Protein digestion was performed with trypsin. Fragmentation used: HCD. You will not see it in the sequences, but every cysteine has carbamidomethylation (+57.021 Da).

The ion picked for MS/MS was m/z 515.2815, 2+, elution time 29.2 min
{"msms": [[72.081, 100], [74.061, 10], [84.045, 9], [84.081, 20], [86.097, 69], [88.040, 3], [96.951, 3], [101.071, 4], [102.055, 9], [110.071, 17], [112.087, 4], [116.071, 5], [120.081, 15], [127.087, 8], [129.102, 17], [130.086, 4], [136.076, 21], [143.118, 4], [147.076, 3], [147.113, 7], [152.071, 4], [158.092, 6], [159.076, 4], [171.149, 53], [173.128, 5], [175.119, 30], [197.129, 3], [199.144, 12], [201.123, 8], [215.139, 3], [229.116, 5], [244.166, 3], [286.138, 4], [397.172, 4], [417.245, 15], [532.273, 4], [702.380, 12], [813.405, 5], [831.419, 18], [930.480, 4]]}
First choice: VVEGLDLER
Estimated probability: 0.99
PTMs: none; Chemical formula: C44H76N12O16; Cleavages seen: 6 of 8; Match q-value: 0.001
Ion assignments: [(72.081, "immonium V"), (84.045, "immonium E-H2O"), (86.097, "immonium L/I"), (88.040, "immonium D"), (102.055, "immonium E"), (112.087, "immonium R-NH3"), (158.092, "y1-NH3"), (171.149, "a2"), (175.119, "y1"), (199.144, "b2"), (201.123, "int(VE-CO)"), (229.116, "int(VE)"), (286.138, "int(VEG)"), (417.245, "y3"), (532.273, "y4"), (702.380, "y6"), (813.405, "y7-H2O"), (831.419, "y7"), (930.480, "y8")]